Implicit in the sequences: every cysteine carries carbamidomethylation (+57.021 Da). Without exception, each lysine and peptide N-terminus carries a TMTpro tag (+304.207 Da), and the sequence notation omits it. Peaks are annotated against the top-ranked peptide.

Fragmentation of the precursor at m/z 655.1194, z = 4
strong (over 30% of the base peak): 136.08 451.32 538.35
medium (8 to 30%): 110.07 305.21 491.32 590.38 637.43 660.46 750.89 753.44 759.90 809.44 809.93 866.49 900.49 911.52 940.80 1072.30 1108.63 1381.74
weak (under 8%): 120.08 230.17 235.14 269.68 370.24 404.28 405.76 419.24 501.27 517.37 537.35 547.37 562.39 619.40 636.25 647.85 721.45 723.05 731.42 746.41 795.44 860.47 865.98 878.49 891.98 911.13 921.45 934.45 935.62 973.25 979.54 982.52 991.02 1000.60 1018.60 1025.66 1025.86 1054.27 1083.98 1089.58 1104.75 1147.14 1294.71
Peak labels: 451.32 -> y1 +K, 538.35 -> y2 +S, 269.68 -> y2^2+, 637.43 -> y3 +V, 1000.60 -> y6 +LSY, 404.28 -> b1 +V, 491.32 -> b2 +S, 590.38 -> b3 +V, 753.44 -> b4 +Y, 1108.63 -> b7 +LQN, 1294.71 -> b8 +W, 1381.74 -> b9 +S, 759.90 -> b10^2+ +H, 809.44 -> b11^2+ +V, 865.98 -> b12^2+ +L, 991.02 -> b14^2+ +SY, 619.40 -> y3-H2O, 746.41 -> y10-H2O^2+, 750.89 -> b10-H2O^2+, 900.49 -> b13-H2O^2+, 982.52 -> b14-NH3^2+, 562.39 -> a3, 110.07 -> imm H, 136.08 -> imm Y, 305.21 -> intact tag, 809.93 -> b11^2+ isotope
Match: VSVYLQNWSHVLSYVSK, confident, 99%
Calculated monoisotopic mass: 2616.4561 Da | Bond coverage: 13 of 16 | From protein: COP9 signalosome complex subunit 1 (GPS1, Q13098) | Residues: 208-224 | Observed mass: 2616.448 Da | Order not fixed by the main ion series: L5-N7, S13-Y14

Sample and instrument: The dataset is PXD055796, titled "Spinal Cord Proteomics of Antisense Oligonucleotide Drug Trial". Taxon: Homo sapiens. Sample conditions: run type: fraction series; material: spinal cord tissue; extract: high-pH reversed-phase peptide fraction; fraction: 55. The digest was prepared with trypsin. The spectra come from Orbitrap Astral, and fragmentation was by HCD.